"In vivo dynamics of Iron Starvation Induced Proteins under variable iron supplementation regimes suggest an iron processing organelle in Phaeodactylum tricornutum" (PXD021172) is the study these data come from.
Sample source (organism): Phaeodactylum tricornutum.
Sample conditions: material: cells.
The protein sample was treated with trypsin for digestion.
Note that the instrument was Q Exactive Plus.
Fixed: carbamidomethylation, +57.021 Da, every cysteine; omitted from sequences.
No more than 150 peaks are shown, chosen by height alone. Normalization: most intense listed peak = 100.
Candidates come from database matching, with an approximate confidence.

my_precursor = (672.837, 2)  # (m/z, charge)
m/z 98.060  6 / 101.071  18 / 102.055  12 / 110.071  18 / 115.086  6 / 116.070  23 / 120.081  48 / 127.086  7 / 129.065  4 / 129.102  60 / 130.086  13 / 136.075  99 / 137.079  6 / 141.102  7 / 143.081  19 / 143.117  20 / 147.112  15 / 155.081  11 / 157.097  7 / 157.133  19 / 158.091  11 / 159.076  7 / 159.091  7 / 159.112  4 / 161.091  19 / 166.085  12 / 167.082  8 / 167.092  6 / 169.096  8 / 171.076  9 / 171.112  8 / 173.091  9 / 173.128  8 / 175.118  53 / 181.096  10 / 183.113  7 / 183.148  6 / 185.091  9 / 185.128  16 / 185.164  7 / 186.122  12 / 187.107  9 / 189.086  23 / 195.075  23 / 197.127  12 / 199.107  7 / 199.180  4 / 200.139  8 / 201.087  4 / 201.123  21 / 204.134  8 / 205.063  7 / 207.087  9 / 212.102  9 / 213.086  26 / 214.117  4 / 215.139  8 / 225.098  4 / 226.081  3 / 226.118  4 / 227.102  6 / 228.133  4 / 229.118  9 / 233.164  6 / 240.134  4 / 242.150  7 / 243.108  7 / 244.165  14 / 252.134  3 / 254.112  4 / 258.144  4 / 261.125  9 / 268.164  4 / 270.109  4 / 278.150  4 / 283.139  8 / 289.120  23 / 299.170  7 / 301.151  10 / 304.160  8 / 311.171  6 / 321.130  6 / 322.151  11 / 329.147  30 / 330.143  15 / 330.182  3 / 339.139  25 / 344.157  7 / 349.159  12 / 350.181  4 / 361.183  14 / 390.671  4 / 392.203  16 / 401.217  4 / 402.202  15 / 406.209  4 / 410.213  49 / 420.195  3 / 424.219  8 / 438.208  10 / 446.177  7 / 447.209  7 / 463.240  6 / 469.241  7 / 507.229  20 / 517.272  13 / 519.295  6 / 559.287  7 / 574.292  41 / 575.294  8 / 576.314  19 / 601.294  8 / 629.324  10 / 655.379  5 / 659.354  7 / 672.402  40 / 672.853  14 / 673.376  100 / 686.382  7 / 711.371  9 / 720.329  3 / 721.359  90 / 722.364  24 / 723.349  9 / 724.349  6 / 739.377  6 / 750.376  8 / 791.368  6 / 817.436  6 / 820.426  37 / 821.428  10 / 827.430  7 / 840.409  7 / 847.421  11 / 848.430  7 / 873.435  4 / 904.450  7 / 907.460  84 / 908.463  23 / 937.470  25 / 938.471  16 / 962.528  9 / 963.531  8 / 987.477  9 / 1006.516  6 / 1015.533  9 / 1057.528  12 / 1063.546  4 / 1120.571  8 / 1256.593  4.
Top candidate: AH(ox)GGVSVFGGVGER [medium]
Precursor neutral mass: 1343.659 Da
Matched peaks:
| m/z | ion |
|---|---|
| 102.055 | imm E |
| 110.071 | imm H |
| 120.081 | imm F |
| 158.091 | y1-NH3 |
| 175.118 | y1 |
| 207.087 | b2-H2O |
| 214.117 | int. GGV |
| 225.098 | b2 |
| 301.151 | int. GGVS |
| 304.160 | y2 |
| 321.130 | b4-H2O |
| 339.139 | b4 |
| 344.157 | y3-NH3 |
| 361.183 | y3 |
| 402.202 | y8-NH3^2 |
| 410.213 | a5 |
| 420.195 | b5-H2O |
| 438.208 | b5 |
| 507.229 | b6-H2O |
| 517.272 | y5 |
| 574.292 | y6 |
| 575.294 | y6 iso1 |
| 721.359 | y7 |
| 722.364 | y7 iso1 |
| 820.426 | y8 |
| 821.428 | y8 iso1 |
| 907.460 | y9 |
| 908.463 | y9 iso1 |
| 1063.546 | y11 |
| 1120.571 | y12 |
| 1256.593 | y13-NH3 |